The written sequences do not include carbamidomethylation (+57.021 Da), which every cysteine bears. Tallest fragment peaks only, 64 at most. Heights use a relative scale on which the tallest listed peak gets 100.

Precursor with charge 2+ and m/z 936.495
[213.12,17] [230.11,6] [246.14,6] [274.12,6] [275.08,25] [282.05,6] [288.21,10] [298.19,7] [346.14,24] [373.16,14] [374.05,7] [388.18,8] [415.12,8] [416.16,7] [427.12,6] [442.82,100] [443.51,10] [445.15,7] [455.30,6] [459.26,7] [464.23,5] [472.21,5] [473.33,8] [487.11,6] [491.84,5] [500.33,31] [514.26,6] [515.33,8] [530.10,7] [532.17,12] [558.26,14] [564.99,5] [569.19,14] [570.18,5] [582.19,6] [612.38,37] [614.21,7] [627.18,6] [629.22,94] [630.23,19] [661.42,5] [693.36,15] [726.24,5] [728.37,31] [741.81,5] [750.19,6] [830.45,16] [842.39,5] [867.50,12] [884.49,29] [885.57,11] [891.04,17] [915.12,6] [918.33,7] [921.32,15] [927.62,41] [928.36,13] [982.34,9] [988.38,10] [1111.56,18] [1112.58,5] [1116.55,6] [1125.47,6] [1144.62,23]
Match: VICNASVEDRVPPFLR
P(correct): 0.99
Competing matches: none found
Mods: only the fixed ones
Chemical formula: C82H134N24O24S
Theoretical neutral mass: 1870.9724 Da
Explained intensity: 56%
Backbone bonds with an ion: 10 of 15
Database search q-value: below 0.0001
Protein: Ribonuclease PH (rph, P28619)
Protein's organism: Bacillus subtilis
Peak labels: 288.21 y2 +LR; 532.17 y4 +PF; 629.22 y5 +P; 728.37 y6 +V; 884.49 y7 +R; 500.33 y8 2+ +D; 693.36 y12 2+; 830.45 y14 2+ +CN; 213.12 b2 +VI; 373.16 b3 +C; 487.11 b4 +N; 558.26 b5 +A; 988.38 b9; 1144.62 b10 +R; 514.26 y4-H2O; 515.33 y4-NH3; 612.38 y5-NH3; 867.50 y7-NH3; 1111.56 y9-NH3; 627.18 b6-H2O; 726.24 b7-H2O; 459.26 a4; 1116.55 a10; 927.62 p-H2O 2+; 630.23 y5 isotope; 885.57 y7 isotope; 1112.58 y9-NH3 isotope

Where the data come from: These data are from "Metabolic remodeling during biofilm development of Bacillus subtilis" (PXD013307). Sample source (organism): Bacillus subtilis subsp. subtilis NCIB 3610 = ATCC 6051 = DSM 10. Sample conditions: strain: NCIB 3610; material: pellicle biofilm cells; time: 28 h. Digestion enzyme: trypsin. Peptide fragmentation: HCD. Fragment tolerance: 0.5 m/z.